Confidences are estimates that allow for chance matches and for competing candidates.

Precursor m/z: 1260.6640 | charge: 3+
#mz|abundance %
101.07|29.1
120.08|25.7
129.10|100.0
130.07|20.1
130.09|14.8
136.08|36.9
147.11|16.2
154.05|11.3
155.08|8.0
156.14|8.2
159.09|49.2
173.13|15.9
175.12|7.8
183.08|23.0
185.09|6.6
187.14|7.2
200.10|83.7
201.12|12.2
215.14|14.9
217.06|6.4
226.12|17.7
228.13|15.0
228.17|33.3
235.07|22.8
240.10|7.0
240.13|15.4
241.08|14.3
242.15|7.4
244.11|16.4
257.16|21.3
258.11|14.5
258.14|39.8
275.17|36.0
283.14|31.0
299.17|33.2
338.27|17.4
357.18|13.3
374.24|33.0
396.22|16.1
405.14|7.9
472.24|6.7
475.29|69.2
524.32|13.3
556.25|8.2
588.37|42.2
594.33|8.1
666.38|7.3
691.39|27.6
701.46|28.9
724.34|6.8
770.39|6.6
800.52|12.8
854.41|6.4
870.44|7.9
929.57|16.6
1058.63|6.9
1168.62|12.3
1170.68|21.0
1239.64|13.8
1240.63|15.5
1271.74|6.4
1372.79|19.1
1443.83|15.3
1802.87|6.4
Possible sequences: {"AQVKPGQLC[+57.0215]SVAGWGYVSM[+15.9949]STLATTLQEVLLTVQK": 0.98}
PTMs: carbamidomethylation on C9 and oxidation on M19; Molecular formula: C167H275N43O52S2; Precursor mass error: +1.7 ppm; Matched intensity: 83%; Bonds covered: 17 of 34; Species: Homo sapiens; Measured neutral mass: 3778.970 Da; Order taken from the database: A1-Q2, K4-P5, G6-V11, G13-G15, Y16-L22, T25-Q27
Peak annotations:
  129.10 y1-H2O+
  200.10 b2+
  475.29 y4+
  159.09 imm W
  588.37 y5+
  258.14 y2-NH3+
  136.08 imm Y
  275.17 y2+
  228.17 int. VK
  299.17 b3+
  374.24 y3+
  283.14 int. PGQ
  101.07 imm Q
  701.46 y6+
  691.39 b7-H2O+
  183.08 b2-NH3+
  235.07 int. SM[+15.9949]
  257.16 y2-H2O+
  1372.79 y12+
  929.57 y8+
  244.11 int. GW
  147.11 y1+
  396.22 int. PGQL
  173.13 int. TV-CO
  1240.63 b12+ iso1
  1443.83 y13+
  228.13 int. QV
  215.14 int. TL
  130.09 y1-NH3+
  258.11 int. QE
  1239.64 b12+
  524.32 b5+
  357.18 int. QEV
  800.52 y7+
  1168.62 b11+
  201.12 int. TV
  556.25 int. PGQLC[+57.0215]
  155.08 int. PG
  242.15 int. QL
  187.14 int. TL-CO
  240.10 int. QE-H2O
  472.24 int. TLQE
  770.39 b15++
  217.06 int. SM[+15.9949]-H2O
  1271.74 y11+

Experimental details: Taxon: Homo sapiens. Sample details: material: peripheral blood mononuclear cells; treatment: inflammatory stimulation; extract: nuclear proteins; method: Q Exactive LC-MS/MS. Cleavage enzyme: trypsin. Precursors were fragmented using HCD.